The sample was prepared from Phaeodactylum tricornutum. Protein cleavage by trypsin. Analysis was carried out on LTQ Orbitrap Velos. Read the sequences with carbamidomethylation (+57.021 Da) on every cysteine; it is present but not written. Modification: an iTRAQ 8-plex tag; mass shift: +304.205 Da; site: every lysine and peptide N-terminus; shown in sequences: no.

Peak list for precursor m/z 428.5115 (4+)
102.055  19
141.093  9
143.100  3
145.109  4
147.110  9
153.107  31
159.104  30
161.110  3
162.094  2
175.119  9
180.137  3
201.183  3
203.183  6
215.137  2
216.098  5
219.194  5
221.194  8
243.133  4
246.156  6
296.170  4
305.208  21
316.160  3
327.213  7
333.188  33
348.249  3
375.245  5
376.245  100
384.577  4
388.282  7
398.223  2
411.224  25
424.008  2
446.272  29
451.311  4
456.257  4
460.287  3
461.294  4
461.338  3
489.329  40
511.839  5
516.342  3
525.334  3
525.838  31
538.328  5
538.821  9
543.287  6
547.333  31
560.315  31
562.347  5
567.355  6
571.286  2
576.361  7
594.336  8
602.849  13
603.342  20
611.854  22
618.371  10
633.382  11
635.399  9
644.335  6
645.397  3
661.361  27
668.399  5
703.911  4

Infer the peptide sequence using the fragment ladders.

Converting the precursor at m/z 428.5115 (4+) to neutral mass gives 1710.017 Da.

y ions in order from the C-terminus, measured from water plus a proton (19.018):
y1 175.119: +156.101 = R
y2 246.156: +71.037 = A
y3 333.188: +87.032 = S
y4 446.272: +113.084 = L/I
y5 560.315: +114.043 = N
y6 661.361: +101.046 = T
Subtract the last y ion from the whole peptide (MH+): 1049.66 = unidentified residues

b ladder (N-terminus first), start = proton (1.007):
b1 376.245: +375.238 = A with the terminal +304.21
b2 489.329: +113.084 = L/I
b3 618.371: +129.042 = E

Across the two ladders, b 618.371 to the complement of y 661.361: 432.30 = K(+304.21)

The match is AIEKTNLSAR (calculated mass 1710.025 Da). The ladders do not distinguish L from I.

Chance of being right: 0.99
Peak assignments:
175.119: y(1)
246.156: y(2)
333.188: y(3)
446.272: y(4)
560.315: y(5)
661.361: y(6)
547.333: y(7)++
611.854: y(8)++
668.399: y(9)++
376.245: b(1)
489.329: b(2)
618.371: b(3)
525.838: b(4)++
576.361: b(5)++
633.382: b(6)++
316.160: y(3)-NH3
543.287: y(5)-NH3
644.335: y(6)-NH3
538.328: y(7)-H2O++
538.821: y(7)-NH3++
602.849: y(8)-H2O++
603.342: y(8)-NH3++
567.355: b(5)-H2O++
348.249: a(1)
461.338: a(2)
424.008: p-H2O++++
215.137: int IE-CO
216.098: int TN
243.133: int IE
562.347: int EK
102.055: immonium E